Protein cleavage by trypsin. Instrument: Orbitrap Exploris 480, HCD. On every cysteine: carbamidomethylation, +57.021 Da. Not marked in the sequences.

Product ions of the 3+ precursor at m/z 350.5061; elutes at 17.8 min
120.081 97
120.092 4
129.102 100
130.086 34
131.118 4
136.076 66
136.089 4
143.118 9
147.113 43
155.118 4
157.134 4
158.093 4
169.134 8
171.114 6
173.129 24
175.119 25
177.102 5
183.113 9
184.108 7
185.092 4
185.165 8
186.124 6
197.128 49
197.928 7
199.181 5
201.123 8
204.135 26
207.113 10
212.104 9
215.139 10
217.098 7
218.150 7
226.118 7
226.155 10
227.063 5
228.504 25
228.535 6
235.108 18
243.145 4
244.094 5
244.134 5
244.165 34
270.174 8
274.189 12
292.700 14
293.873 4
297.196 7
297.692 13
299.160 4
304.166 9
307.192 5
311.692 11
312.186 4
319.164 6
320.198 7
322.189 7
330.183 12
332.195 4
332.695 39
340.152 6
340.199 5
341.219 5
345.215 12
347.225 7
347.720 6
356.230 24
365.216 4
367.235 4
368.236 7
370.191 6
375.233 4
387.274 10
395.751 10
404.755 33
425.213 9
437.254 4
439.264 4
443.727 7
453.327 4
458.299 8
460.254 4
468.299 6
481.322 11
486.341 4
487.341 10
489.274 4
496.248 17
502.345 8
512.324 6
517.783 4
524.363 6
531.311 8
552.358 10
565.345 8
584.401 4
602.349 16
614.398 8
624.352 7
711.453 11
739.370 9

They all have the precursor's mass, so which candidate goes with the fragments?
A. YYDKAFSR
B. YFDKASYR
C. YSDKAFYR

The peptide is YFDKASYR (B).

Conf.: 0.99
Marked peaks:
120.081: Imm-F
136.076: Imm-Y
175.119: y1
496.248: y4
425.213: y3
304.166: y5-NH3 2+
739.370: y6
443.727: y7 2+
624.352: y5
370.191: y6 2+
158.093: y1-NH3